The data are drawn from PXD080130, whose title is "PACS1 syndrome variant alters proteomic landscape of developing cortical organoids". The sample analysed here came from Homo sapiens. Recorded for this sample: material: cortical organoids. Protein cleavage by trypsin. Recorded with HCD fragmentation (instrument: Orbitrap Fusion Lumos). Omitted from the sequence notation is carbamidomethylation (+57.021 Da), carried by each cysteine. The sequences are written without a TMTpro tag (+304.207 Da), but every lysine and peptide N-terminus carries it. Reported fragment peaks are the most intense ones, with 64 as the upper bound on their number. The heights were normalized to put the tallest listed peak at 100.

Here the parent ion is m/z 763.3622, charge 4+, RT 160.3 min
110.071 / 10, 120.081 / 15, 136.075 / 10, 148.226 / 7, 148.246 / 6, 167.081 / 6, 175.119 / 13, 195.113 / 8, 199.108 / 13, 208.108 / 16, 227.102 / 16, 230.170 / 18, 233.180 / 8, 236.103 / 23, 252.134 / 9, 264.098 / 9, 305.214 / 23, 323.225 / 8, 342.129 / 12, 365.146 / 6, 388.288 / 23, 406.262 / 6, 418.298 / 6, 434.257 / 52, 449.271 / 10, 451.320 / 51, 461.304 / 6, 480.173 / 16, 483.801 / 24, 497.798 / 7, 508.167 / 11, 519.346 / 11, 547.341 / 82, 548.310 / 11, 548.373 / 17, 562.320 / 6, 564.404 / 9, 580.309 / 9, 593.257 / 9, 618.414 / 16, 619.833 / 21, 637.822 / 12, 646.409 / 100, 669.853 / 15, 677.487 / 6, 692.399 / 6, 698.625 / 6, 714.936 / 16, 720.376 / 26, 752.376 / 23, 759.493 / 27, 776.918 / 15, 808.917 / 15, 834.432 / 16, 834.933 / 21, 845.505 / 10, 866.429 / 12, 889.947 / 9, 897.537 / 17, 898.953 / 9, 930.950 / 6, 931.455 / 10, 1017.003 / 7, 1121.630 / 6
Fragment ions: b3 646.41; b2 547.34; b1 434.26; b4 759.49; y9-CH4SO^2+ 720.38; intact tag 305.21; y9^2+ 752.38; y11-CH4SO^2+ M+1 834.93; y11-CH4SO^2+ 834.43; a3 618.41; imm F 120.08; y10^2+ 808.92; y10-CH4SO^2+ 776.92; y1 175.12; y7^2+ 637.82; y11^2+ 866.43; internal-PED 342.13; a2 519.35; y6-CH4SO^2+ 548.31; y12^2+ M+1 931.46; y6^2+ 580.31; y12-CH4SO^2+ 898.95; a1 406.26; y12^2+ 930.95
Peptide: ELVLS(+79.97)S(+79.97)PEDLTQDFEEM(+15.99)KR, 0.99
Elemental formula: C113[13C]14H208N26[15N]4O49P2S
Calculated monoisotopic mass: 3049.4253 Da
Mass error: -1.9 ppm
Intensity explained: 53%
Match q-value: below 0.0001
Protein's organism: Homo sapiens
Neutral mass: 3049.420 Da
Residues whose order the peaks leave open: S5-P7, T11-Q12, F14-K18